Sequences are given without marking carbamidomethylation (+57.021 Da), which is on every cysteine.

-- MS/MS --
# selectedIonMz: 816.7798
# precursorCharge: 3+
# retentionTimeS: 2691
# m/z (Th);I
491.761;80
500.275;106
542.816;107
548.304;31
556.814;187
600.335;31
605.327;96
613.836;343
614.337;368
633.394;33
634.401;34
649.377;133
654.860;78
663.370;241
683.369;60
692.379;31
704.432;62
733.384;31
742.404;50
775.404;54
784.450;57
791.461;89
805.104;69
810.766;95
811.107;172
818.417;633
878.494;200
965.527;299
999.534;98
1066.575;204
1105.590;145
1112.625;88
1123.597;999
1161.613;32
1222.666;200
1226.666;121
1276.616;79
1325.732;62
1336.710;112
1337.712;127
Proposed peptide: KWRELATNLNVGTSSSAASSLKK
Assignment confidence: 99%
Also possible: none in contention
Modified residues: none
Elemental formula: C105H178N32O35
Theoretical neutral mass: 2447.3132 Da
Precursor error: +1.8 ppm
Ions assigned:
491.761  b8-NH3++
500.275  b8++
548.304  b9-NH3++
556.814  b9++
605.327  b10-NH3++
613.836  b10++
614.337  b10++ 13C
633.394  y6
654.860  b11-NH3++
663.370  b11++
683.369  b12-NH3++
704.432  y7
742.404  b13++
784.450  b6
791.461  y8
811.107  prec-NH3+++
878.494  y9
965.527  y10
999.534  b8
1066.575  y11
1105.590  y12-H2O
1112.625  b9
1123.597  y12
1222.666  y13
1226.666  b10
1325.732  b11
1336.710  y14
1337.712  y14 13C

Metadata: Sample organism: Homo sapiens. Recorded for this sample: strain: U2OS; treatment: untreated; time: 0 h; extract: His10-SUMO-2 conjugate purification (denaturing). Digest: trypsin. The method of fragmentation was HCD.